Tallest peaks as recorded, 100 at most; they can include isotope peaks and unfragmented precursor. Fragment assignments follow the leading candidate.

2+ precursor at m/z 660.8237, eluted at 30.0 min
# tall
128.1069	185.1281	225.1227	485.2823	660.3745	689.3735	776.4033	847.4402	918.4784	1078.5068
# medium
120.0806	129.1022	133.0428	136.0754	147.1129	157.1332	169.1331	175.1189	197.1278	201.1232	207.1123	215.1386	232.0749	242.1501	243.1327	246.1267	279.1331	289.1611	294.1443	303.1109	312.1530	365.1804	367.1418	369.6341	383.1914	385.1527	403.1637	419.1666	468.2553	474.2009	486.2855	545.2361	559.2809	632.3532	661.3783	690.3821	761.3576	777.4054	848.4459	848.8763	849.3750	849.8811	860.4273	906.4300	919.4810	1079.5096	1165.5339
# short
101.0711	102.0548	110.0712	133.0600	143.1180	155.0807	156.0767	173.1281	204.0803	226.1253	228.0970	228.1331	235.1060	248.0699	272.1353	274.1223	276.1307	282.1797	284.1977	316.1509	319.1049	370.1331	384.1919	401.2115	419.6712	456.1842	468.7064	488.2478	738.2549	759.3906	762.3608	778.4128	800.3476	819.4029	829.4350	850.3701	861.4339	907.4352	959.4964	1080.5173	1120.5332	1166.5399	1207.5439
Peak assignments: 175.1189 [y1], 819.4029 [y6], 906.4300 [y7], 1120.5332 [y9], 1207.5439 [y10], 201.1232 [b2], 316.1509 [b3], 173.1281 [a2], 102.0548 [imm(E)], 907.4352 [y7 13C]
Likeliest peptide: ISDVSTVEEWR
Estimated confidence: 65%
Not ruled out: none in contention

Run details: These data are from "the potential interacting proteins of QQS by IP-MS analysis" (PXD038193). This one is from Arabidopsis thaliana. The sample: material: anthers; time: flower stage 12-15; genotype: QQS overexpression (35S:QQS-GFP); extract: anti-GFP immunoprecipitation. The digesting enzyme was trypsin. Fragmentation: HCD; instrument: LTQ.